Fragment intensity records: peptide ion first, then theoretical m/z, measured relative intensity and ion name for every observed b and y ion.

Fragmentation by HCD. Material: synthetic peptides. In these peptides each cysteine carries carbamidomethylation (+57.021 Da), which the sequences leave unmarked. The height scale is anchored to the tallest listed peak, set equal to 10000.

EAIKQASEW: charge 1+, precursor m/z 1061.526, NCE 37
	201.087,10000 (b2+)
	205.097,4016 (y1+)
	314.171,1643 (b3+)
	570.325,3630 (b5+)
	641.362,1153 (b6+)

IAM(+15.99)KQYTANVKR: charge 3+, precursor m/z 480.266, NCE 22
	175.119,202 (y1+)
	185.128,899 (b2+)
	258.666,253 (y4++)
	294.185,400 (y5++)
	303.214,363 (y2+)
	332.164,352 (b3+)
	344.709,246 (y6++)
	376.194,163 (b6++)
	402.282,202 (y3+)
	426.240,310 (y7++)
	426.718,577 (b7++)
	460.259,129 (b4+)
	462.236,239 (b8++)
	490.270,476 (y8++)
	516.325,1120 (y4+)
	519.258,289 (b9++)
	554.317,1360 (y9++)
	568.792,145 (b10++)
	587.362,1127 (y5+)
	627.835,10000 (y10++)
	632.840,82 (b11++)
	663.353,3677 (y11++)
	688.410,489 (y6+)
	751.381,154 (b6+)
	851.473,120 (y7+)
	852.428,194 (b7+)
	923.466,121 (b8+)
	979.532,58 (y8+)

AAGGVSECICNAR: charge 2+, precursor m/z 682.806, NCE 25
	143.081,516 (b2+)
	175.119,438 (y1+)
	200.103,258 (b3+)
	246.156,479 (y2+)
	257.124,2159 (b4+)
	356.193,2576 (b5+)
	360.199,818 (y3+)
	397.176,155 (y6++)
	443.225,386 (b6+)
	461.697,47 (y7++)
	505.213,717 (y8++)
	520.230,2480 (y4+)
	554.747,369 (y9++)
	572.267,320 (b7+)
	583.258,248 (y10++)
	611.769,1757 (y11++)
	633.314,1226 (y5+)
	647.287,558 (y12++)
	732.298,209 (b8+)
	793.344,2961 (y6+)
	845.382,186 (b9+)
	922.387,2200 (y7+)
	1005.413,67 (b10+)
	1009.419,10000 (y8+)
	1108.487,788 (y9+)
	1119.456,81 (b11+)
	1165.509,378 (y10+)
	1190.493,62 (b12+)
	1222.530,751 (y11+)

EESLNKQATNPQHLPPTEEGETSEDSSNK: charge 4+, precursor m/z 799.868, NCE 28
	147.113,875 (y1+)
	259.092,2200 (b2+)
	261.156,1409 (y2+)
	346.124,350 (b3+)
	348.188,1324 (y3+)
	383.664,319 (y7++)
	434.188,1342 (y8++)
	435.220,3943 (y4+)
	550.247,4631 (y5+)
	573.251,519 (b5+)
	679.289,5605 (y6+)
	701.346,429 (b6+)
	739.355,1907 (b13++)
	766.321,10000 (y7+)
	777.368,559 (b21+++)
	795.897,3806 (b14++)
	803.839,1113 (y15++)
	829.405,361 (b7+)
	844.424,890 (b15++)
	867.369,9858 (y8+)
	892.950,318 (b16++)
	900.442,1251 (b8+)
	943.474,1903 (b17++)
	996.412,2184 (y9+)
	1001.490,665 (b9+)
	1007.995,3721 (b18++)
	1053.433,4565 (y10+)
	1072.516,2118 (b19++)
	1101.027,2067 (b20++)
	1115.533,1410 (b10+)
	1165.548,1627 (b21++)
	1182.476,1296 (y11+)
	1340.644,540 (b12+)
	1590.787,2520 (b14+)
	1606.672,457 (y15+)